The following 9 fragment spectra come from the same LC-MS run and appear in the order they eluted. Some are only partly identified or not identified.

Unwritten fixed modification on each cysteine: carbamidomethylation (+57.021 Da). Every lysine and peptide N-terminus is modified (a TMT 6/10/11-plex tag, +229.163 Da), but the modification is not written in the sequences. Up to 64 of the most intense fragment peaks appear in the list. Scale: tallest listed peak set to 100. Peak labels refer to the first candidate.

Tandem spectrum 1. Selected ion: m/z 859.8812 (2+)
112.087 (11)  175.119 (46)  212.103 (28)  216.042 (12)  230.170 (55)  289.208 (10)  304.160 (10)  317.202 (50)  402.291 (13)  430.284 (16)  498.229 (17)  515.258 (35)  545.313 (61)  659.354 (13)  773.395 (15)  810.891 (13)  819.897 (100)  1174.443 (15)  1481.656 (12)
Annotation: y1 +R = 175.119, y2 +E = 304.160, y4 +PN = 515.258, y9 = 1174.443, b1 +S = 317.202, b2 +L = 430.284, b3 +D = 545.313, b4 +N = 659.354, b5 +N = 773.395, y4-NH3 = 498.229, a1 = 289.208, a2 = 402.291, precursor-H3PO4++ = 810.891, int(PN) = 212.103, R-NH3 immonium = 112.087, Y(ph) immonium = 216.042, tag ion = 230.170
Potential peptides:
1. SLDNNY[Phospho]STPNER (50%)
2. SLDNNYST[Phospho]PNER (35%)
3. SLDNNYS[Phospho]TPNER (10%)

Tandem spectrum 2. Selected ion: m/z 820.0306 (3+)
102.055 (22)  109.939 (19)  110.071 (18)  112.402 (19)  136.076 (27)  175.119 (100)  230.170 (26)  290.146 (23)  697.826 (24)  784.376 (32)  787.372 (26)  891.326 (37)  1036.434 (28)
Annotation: y1 +R = 175.119, y2 +D = 290.146, y9 = 1036.434, y13++ = 784.376, b5 = 891.326, precursor-H3PO4+++ = 787.372, E immonium = 102.055, Y immonium = 136.076, tag ion = 230.170
Potential peptides:
1. ESSY[Phospho]DIYRVPSSQSMEDR (50%)
2. ES[Phospho]SYDIYRVPSSQSMEDR (5%)
3. another sequence or form (45%)

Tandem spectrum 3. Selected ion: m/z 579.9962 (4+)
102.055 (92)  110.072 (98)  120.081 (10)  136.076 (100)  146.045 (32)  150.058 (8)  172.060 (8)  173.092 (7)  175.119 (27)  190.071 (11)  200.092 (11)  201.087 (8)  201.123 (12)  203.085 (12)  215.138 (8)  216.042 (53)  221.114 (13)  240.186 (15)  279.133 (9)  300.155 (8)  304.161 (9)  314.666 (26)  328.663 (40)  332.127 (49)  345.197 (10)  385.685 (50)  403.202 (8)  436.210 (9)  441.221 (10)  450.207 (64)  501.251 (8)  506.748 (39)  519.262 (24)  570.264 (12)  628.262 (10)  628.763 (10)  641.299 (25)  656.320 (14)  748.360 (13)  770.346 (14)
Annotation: y1 +R = 175.119, y2 +E = 304.161, y3 +H = 441.221, y3++ = 221.114, y4 +E = 570.264, y5 +A = 641.299, y6 +E = 770.346, b1 +D = 345.197, b3 +SS = 519.262, b4 +H = 656.320, b4++ = 328.663, b5++ +N = 385.685, b6++ +E = 450.207, b7++ +L = 506.748, b8++ +Y[Phospho] = 628.262, b3-H2O = 501.251, int(EA-CO) = 173.092, int(EA) = 201.087, E immonium = 102.055, H immonium = 110.072, Y immonium = 136.076, Y(ph) immonium = 216.042, b8++ M+1 = 628.763
Potential peptides:
1. DSSHNELY[Phospho]YEEAEHER (85%)
2. DSSHNELYY[Phospho]EEAEHER (15%)
Calculated mass: 2315.9535 Da
Precursor mass error: +1.0 ppm
Cleavages seen: 13 of 15
Residues whose order the peaks leave open: Y9-E10

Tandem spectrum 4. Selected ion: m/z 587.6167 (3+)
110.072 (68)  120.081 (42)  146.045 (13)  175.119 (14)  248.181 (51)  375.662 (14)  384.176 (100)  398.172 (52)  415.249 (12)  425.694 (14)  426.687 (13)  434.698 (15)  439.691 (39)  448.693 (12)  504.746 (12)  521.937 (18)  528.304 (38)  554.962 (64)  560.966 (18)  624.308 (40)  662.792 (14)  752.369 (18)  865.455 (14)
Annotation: y1 +R = 175.119, y6 = 624.308, y7 +Q = 752.369, y8 +L = 865.455, b2 +GQ = 415.249, b4++ +Y[Phospho]H = 398.172, b5++ +T = 448.693, b5-H2O++ = 439.691, precursor-H3PO4+++ = 554.962, H immonium = 110.072, F immonium = 120.081
Potential peptides:
1. GQY[Phospho]HTLQAGFSSR (99%)
Calculated mass: 1759.8246 Da
Precursor mass error: +2.1 ppm
Cleavages seen: 6 of 12
Residues whose order the peaks leave open: G1-Q2, Y3-H4, A8-S12

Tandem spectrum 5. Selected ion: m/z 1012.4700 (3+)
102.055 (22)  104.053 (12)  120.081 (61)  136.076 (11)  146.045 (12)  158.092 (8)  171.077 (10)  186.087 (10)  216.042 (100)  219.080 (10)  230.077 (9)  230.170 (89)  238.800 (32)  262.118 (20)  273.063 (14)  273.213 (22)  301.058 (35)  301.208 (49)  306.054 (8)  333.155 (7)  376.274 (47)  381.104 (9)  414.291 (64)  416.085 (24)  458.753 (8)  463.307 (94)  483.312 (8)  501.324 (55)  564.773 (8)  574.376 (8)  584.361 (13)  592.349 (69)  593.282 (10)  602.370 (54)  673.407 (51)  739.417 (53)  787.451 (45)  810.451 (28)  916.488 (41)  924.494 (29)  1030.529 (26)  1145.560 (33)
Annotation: y1 +K = 376.274, y2 +S = 463.307, y3 +E = 592.349, y4 +F = 739.417, y5 +A = 810.451, y6 +N = 924.494, b1 +A = 301.208, b2 +L = 414.291, b3 +S = 501.324, b4 +T = 602.370, b5 +A = 673.407, b6 +N = 787.451, b7 +E = 916.488, b8 +N = 1030.529, b9 +D = 1145.560, b3-H2O = 483.312, b4-H2O = 584.361, a1 = 273.213, a4 = 574.376, int(AN-CO) = 158.092, int(AN) = 186.087, int(MS) = 219.080, int(ND) = 230.077, int(FN) = 262.118, int(GY[Phospho]-CO) = 273.063, int(GY[Phospho]) = 301.058, int(FNA) = 333.155, int(DGY[Phospho]) = 416.085, E immonium = 102.055, M immonium = 104.053, F immonium = 120.081, Y immonium = 136.076, Y(ph) immonium = 216.042, tag ion = 230.170
Potential peptides:
1. ALSTANENDGY[Phospho]VDMSSFNAFESK (55%)
2. ALSTANENDGYVDMSS[Phospho]FNAFESK (20%)
3. ALSTANENDGYVDMS[Phospho]SFNAFESK (20%)

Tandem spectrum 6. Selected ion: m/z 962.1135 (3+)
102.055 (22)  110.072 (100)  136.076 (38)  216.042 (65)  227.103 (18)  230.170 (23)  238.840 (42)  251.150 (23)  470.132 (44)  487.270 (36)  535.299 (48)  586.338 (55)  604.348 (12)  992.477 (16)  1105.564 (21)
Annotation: y5 = 535.299, y9 = 992.477, y10 +L = 1105.564, b4 = 604.348, b3-H2O = 487.270, b4-H2O = 586.338, int(PE) = 227.103, int(LH) = 251.150, int(PEY[Phospho]) = 470.132, E immonium = 102.055, H immonium = 110.072, Y immonium = 136.076, Y(ph) immonium = 216.042, tag ion = 230.170
Potential peptides:
1. TSSVPEY[Phospho]VY[Phospho]NLHLVENDFVGGR (50%)
2. another sequence or form (50%)

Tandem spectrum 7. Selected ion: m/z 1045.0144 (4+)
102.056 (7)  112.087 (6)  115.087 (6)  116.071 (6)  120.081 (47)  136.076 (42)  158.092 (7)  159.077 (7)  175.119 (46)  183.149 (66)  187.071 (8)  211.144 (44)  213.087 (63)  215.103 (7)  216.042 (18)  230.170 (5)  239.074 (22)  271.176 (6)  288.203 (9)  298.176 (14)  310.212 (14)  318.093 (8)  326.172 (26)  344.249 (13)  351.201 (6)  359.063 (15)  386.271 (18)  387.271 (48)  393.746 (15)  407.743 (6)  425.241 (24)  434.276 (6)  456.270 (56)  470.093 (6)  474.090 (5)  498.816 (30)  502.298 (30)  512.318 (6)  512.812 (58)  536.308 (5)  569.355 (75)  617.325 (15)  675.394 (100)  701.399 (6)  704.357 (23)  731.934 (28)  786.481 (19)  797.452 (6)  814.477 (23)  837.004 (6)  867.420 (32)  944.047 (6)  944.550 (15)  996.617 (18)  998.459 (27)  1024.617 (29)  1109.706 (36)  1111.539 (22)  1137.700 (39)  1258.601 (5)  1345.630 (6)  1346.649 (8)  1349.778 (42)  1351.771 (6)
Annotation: y1 +R = 175.119, y2 +L = 288.203, y3 +V = 387.271, y4 +D = 502.298, y5 +D = 617.325, y6 +S = 704.357, y7 +Y = 867.420, y8 +M = 998.459, y9 +L = 1111.539, y10 +F = 1258.601, b1 +R = 386.271, b4 +PMS = 701.399, b4++ = 351.201, b5 +I = 814.477, b5++ = 407.743, b6++ +P = 456.270, b7 +I = 1024.617, b7++ = 512.812, b8 +I = 1137.700, b8++ = 569.355, b10 +PD = 1349.778, b10++ = 675.394, b11++ +I = 731.934, b13++ +PI = 837.004, b15++ +VD = 944.047, y1-NH3 = 158.092, y2-NH3 = 271.176, b5-NH3 = 797.452, a5 = 786.481, a7 = 996.617, a8 = 1109.706, int(DA-CO) = 159.077, int(IP-CO) = 183.149, int(DA) = 187.071, int(IP) = 211.144, int(PD) = 213.087, int(VD) = 215.103, int(SIP) = 298.176, int(PIV) = 310.212, int(SDD) = 318.093, int(IPD) = 326.172, int(DY[Phospho]) = 359.063, int(PIVD) = 425.241, int(DY[Phospho]D) = 474.090, int(PIIPD) = 536.308, E immonium = 102.056, R-NH3 immonium = 112.087, F immonium = 120.081, Y immonium = 136.076, Y(ph) immonium = 216.042, tag ion = 230.170
Potential peptides:
1. RPMSIPIIPDIPIVDAQSGEDY[Phospho]DSFLMYSDDVLR (75%)
2. RPMSIPIIPDIPIVDAQS[Phospho]GEDYDSFLMYSDDVLR (15%)
3. RPMSIPIIPDIPIVDAQSGEDYDS[Phospho]FLMYSDDVLR (5%)

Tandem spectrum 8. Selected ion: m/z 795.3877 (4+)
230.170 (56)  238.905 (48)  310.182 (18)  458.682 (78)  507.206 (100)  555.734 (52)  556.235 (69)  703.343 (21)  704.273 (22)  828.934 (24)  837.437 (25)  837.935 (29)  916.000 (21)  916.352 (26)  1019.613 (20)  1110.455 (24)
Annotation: y6 = 704.273, y8 +PD = 916.352, y8++ = 458.682, y9++ +P = 507.206, y10 +P = 1110.455, y10++ = 555.734, b12-H3PO4++ = 837.437, int(DKDD) = 703.343, tag ion = 230.170, y10++ M+1 = 556.235, b12-H3PO4++ M+1 = 837.935
Potential peptides:
1. SSS[Phospho]TGNLLDKDDLAIPPPDY[Phospho]GAASR (15%)
2. SS[Phospho]STGNLLDKDDLAIPPPDY[Phospho]GAASR (15%)
3. SSST[Phospho]GNLLDKDDLAIPPPDY[Phospho]GAASR (15%)
4. S[Phospho]SSTGNLLDKDDLAIPPPDY[Phospho]GAASR (10%)
5. another sequence or form (45%)

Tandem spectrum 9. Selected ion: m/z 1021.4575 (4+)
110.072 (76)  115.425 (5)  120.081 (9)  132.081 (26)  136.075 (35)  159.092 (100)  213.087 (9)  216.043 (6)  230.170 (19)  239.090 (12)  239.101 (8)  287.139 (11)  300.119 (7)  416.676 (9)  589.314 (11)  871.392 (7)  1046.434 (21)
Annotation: b4 = 589.314, b7 +Y[Phospho]VD = 1046.434, b13++ = 871.392, int(PD) = 213.087, int(SPD) = 300.119, H immonium = 110.072, F immonium = 120.081, Y immonium = 136.075, W immonium = 159.092, Y(ph) immonium = 216.043, tag ion = 230.170
Potential peptides:
1. STGNY[Phospho]VDFYSAARPYSELNYETSHYPASPDSWV (60%)
2. another sequence or form (40%)

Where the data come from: The sample derives from Homo sapiens. The study examines tyrosine kinase signaling networks downstream of HER2 inhibition in HER2-positive breast cancer cells, using a HER2-targeting DARPin, to look for a common adaptive response program. Phosphotyrosine peptides were enriched and quantified label-free by LC-MS. Tryptic digestion, phosphotyrosine immunoprecipitation followed by IMAC enrichment; label-free LC-MS/MS on a Q Exactive. Proteins were proteolysed with trypsin. The fragmentation method was HCD, and the measurements were made on Q Exactive.